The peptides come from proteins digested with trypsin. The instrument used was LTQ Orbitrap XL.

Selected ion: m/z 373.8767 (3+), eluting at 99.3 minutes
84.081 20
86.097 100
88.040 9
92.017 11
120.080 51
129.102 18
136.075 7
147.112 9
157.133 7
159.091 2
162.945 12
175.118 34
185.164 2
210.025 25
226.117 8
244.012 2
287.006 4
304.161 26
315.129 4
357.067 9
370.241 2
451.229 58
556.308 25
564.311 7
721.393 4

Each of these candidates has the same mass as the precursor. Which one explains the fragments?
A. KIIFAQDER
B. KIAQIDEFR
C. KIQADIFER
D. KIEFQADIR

KIQADIFER, option C.

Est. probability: 99%
Fragment ions:
175.12,y1 +R
304.16,y2 +E
451.23,y3 +F
226.12,y3++
564.31,y4 +I
370.24,b3 +KIQ
556.31,b5 +AD
315.13,internal QAD
84.08,Imm-K-NH3
86.10,Imm-L/I
88.04,Imm-D
120.08,Imm-F